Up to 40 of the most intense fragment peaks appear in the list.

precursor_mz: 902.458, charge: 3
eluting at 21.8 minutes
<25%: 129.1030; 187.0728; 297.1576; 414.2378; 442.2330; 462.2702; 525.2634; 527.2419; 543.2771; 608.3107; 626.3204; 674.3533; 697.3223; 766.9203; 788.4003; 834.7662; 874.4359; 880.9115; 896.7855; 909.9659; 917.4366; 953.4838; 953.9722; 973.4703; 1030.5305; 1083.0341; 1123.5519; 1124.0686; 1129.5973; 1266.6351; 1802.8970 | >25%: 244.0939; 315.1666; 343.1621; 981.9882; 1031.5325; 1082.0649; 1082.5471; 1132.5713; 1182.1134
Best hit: GEGVVTTVGSAESHKHVLENPDSISR
Assignment confidence: very high
PTMs: none
Theoretical neutral mass: 2704.3416 Da
Matched intensity: 81%
Bond coverage: 17 of 25
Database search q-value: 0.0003
Observed mass: 2704.352 Da
Assigned peaks: 187.0728 b2; 244.0939 b3; 315.1666 a4; 343.1621 b4; 414.2378 a5; 442.2330 b5; 462.2702 y4; 525.2634 b6-H2O; 543.2771 b6; 626.3204 b7-H2O; 674.3533 y6; 788.4003 y7; 874.4359 y15^2+; 896.7855 prec-NH3^3+; 909.9659 y16^2+; 917.4366 y8; 953.4838 y17^2+; 973.4703 y18-NH3^2+; 981.9882 y18^2+; 1030.5305 y9; 1031.5325 y19^2+; 1082.0649 y20^2+; 1123.5519 y21-H2O^2+; 1124.0686 y21-NH3^2+; 1129.5973 y10; 1132.5713 y21^2+; 1182.1134 y22^2+; 1266.6351 y11

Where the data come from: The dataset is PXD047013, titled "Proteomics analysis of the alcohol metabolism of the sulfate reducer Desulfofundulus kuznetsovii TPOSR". The sample was prepared from Desulfofundulus sp. TPOSR. Experimental condition: strain: TPOSR (DSM 110707); genome: GCF_011393055.1; material: cells; treatment: lactate (20 mM) as electron donor; time: mid-exponential phase. The proteins had been digested by trypsin. Fragmentation was carried out by HCD, with Orbitrap Exploris 480 as the instrument.